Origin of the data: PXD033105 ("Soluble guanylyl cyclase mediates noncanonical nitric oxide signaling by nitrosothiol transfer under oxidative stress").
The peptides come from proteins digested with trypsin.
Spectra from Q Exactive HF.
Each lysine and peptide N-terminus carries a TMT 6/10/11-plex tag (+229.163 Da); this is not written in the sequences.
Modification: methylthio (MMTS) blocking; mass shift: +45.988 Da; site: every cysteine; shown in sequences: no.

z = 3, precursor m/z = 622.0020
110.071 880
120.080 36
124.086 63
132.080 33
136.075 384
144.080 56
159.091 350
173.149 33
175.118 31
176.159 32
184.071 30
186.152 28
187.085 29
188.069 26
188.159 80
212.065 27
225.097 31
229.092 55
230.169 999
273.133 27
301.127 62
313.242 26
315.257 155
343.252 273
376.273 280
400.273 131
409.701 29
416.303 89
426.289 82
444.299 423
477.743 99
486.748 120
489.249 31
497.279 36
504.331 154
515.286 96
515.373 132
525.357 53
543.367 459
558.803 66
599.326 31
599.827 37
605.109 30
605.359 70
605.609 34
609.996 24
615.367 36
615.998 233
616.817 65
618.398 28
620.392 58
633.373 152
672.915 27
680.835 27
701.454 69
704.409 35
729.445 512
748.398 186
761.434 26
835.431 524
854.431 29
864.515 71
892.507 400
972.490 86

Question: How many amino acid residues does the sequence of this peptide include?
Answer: It has 11 residues.

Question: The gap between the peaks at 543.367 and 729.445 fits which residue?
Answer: With a residue mass of 186.079, tryptophan (W) matches the gap of 186.078.

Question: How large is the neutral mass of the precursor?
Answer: With 1.00728 as the proton mass, (m/z − 1.00728) × 3 = 1862.984 Da.

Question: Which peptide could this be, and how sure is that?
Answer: LTVWYHSDEQK, 0.99

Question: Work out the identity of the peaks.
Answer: 230.169 [tag ion], 110.071 [imm. H], 835.431 [y5], 729.445 [b4], 543.367 [b3], 444.299 [b2], 892.507 [b5], 136.075 [imm. Y], 159.091 [imm. W], 376.273 [y1], 343.252 [b1], 615.998 [p-H2O^3], 748.398 [y4], 315.257 [a1], 504.331 [y2], 633.373 [y3], 515.373 [a3], 486.748 [y6^2], 477.743 [y6-H2O^2], 515.286 [b6^2], 416.303 [a2], 972.490 [y6], 426.289 [b2-H2O], 864.515 [a5], 701.454 [a4], 558.803 [b7^2], 301.127 [int. YH], 525.357 [b3-H2O], 615.367 [y3-H2O], 225.097 [int. HS], 680.835 [b9^2], 273.133 [int. YH-CO]

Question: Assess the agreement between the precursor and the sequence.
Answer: That is an error of -4.9 ppm, since the calculated m/z is 622.0050.

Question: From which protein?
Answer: Extended synaptotagmin-1 (Esyt1, Q3U7R1, Mus musculus), residues 965 to 975 (other genes whose proteins hold it: 1).